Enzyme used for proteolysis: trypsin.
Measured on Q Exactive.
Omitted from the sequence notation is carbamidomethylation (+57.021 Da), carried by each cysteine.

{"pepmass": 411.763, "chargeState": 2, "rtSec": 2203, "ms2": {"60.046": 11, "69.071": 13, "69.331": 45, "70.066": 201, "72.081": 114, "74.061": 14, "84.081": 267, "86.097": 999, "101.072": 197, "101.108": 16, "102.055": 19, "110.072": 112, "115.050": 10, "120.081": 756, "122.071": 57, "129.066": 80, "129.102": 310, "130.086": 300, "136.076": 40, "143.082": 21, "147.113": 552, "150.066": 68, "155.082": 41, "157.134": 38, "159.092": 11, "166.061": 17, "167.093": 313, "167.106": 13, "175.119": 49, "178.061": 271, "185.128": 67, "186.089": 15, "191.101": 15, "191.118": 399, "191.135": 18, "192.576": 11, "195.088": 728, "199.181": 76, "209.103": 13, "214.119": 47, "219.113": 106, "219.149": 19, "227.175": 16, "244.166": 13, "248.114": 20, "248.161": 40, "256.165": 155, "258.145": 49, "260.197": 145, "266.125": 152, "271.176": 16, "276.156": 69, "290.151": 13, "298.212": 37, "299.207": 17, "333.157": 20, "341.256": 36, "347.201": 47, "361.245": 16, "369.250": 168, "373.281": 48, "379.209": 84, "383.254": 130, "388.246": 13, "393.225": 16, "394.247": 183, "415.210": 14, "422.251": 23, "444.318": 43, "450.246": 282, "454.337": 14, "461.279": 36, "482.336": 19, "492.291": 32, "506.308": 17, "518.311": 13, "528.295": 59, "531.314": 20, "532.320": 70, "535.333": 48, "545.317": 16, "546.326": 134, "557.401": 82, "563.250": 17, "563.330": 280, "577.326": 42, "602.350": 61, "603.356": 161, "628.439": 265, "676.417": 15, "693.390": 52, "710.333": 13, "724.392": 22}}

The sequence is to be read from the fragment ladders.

Charge 2+ and m/z 411.763 put the neutral mass of the precursor at 821.511 Da.

y ions read from the C-terminal end; the starting point is water plus a proton (19.018):
y1 147.113: +128.095 = K
y2 260.197: +113.084 = L/I
y3 373.281: +113.084 = L/I
y4 444.318: +71.037 = A
y5 557.401: +113.083 = L/I
y6 628.439: +71.038 = A
Last y ion to whole peptide (MH+): 194.08 = maybe G + H; order not shown

b ladder, read from the N-terminal end, beginning with a proton (1.007):
b2 195.088: +194.081 = maybe G + H; order not shown
b3 266.125: +71.037 = A
b4 379.209: +113.084 = L/I
b5 450.246: +71.037 = A
b6 563.330: +113.084 = L/I
b7 676.417: +113.087 = L/I
What remains between the final b ion and the whole peptide (MH+, less water)? 128.09 = K

Sequence with mass gaps: <194.081>ALALLK. Each L may be isoleucine.

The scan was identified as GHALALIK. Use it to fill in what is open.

194.081: GH, 194.080 by calculation
The whole peptide comes to 821.512 Da, against 821.511 measured.

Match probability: 0.99
Fragment assignments:
K-NH3 immonium 84.081
L/I immonium 86.097
K immonium 101.108
H immonium 110.072
y1-H2O 129.102
y1-NH3 130.086
y1 147.113
internal AL-CO 157.134
a2 167.093
internal AL 185.128
b2 195.088
internal LI-CO 199.181
internal HA 209.103
internal LI 227.175
b3-H2O 248.114
internal ALA 256.165
y2 260.197
b3 266.125
internal LAL 298.212
internal ALAL 369.250
y3 373.281
b4 379.209
y7++ 383.254
internal HALA 393.225
a5 422.251
y4 444.318
b5 450.246
a6 535.333
b6-H2O 545.317
y5 557.401
b6 563.330
y6 628.439
b7 676.417